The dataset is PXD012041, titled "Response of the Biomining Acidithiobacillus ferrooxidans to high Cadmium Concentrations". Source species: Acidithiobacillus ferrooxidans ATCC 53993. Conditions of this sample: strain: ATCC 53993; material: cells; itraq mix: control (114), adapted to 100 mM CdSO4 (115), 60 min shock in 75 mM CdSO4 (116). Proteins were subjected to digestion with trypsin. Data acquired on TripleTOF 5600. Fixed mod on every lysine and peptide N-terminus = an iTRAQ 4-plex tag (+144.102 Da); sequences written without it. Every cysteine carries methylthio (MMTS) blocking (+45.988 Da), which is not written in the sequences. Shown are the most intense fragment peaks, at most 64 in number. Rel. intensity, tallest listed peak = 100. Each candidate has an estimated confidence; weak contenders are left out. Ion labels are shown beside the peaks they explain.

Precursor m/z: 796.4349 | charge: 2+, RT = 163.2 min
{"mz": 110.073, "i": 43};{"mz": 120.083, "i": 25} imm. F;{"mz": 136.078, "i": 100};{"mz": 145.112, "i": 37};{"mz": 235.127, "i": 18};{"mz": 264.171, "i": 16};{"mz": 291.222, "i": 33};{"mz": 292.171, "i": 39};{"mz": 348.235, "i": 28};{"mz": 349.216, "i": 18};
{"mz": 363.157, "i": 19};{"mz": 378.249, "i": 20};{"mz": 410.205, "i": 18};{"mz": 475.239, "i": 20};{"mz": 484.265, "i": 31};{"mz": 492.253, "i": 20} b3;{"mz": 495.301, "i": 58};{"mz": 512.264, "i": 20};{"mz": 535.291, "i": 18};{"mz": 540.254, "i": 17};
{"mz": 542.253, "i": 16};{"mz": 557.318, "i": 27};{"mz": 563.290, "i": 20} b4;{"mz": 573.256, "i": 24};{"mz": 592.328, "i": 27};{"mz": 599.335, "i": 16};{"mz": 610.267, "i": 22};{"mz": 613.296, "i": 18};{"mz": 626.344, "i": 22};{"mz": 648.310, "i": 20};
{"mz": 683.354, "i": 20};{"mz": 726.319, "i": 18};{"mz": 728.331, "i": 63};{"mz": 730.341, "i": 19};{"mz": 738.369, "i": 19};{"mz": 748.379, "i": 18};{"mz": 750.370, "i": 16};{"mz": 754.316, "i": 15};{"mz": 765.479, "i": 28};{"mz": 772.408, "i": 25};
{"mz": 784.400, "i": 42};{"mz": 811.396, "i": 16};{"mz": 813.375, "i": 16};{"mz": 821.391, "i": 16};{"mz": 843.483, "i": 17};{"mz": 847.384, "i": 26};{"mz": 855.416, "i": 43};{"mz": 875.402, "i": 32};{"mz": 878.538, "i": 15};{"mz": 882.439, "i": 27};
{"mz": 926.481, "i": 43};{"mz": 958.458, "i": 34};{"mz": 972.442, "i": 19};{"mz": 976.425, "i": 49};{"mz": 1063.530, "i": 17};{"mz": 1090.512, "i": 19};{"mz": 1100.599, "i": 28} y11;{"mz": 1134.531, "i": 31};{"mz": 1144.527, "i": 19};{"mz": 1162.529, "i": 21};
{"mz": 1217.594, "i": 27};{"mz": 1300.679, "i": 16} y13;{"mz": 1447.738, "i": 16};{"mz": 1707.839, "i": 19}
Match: FAEAWAAIAASALR
Match probability: 60%
Neutral mass: 1590.855 Da